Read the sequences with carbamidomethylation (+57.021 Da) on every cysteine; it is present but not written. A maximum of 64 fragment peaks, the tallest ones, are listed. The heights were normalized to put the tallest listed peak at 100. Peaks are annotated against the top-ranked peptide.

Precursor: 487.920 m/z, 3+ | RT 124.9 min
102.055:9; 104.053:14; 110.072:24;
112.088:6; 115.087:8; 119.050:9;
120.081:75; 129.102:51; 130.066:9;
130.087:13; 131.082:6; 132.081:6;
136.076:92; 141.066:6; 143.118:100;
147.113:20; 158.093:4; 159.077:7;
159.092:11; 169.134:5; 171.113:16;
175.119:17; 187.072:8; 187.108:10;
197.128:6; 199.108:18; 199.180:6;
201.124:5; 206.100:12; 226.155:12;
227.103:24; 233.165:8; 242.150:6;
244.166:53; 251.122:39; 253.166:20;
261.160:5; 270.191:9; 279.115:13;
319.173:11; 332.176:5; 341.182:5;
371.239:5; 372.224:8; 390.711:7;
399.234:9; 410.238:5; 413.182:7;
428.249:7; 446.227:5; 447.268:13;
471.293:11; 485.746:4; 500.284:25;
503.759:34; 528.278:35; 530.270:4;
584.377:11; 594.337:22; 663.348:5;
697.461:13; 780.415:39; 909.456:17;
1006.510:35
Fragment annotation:
| m/z | ion |
|---|---|
| 175.119 | y1 |
| 319.173 | y3 |
| 447.268 | y4 |
| 594.337 | y5 |
| 780.415 | y6 |
| 390.711 | y6^2 |
| 909.456 | y7 |
| 1006.510 | y8 |
| 503.759 | y8^2 |
| 171.113 | b2 |
| 242.150 | b3 |
| 158.093 | y1-17 |
| 446.227 | y7-18^2 |
| 143.118 | a2 |
| 413.182 | PEW internal |
| 102.055 | imm(E) |
| 112.088 | imm(R-17) |
| 120.081 | imm(F) |
| 159.092 | imm(W) |
Call: GIADVPEWFKGSR
Chance of being right: 99%
Monoisotopic mass: 1460.7412 Da
Intensity explained: 39%
Bond coverage: 9 of 12

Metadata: Taxon: Homo sapiens. Conditions of this sample: material: primary fibroblasts; treatment: untreated control; extract: cytoplasmic fraction; method: LC-MS/MS data-dependent, Q Exactive, label-free. Protease: trypsin. Peptides were fragmented with HCD.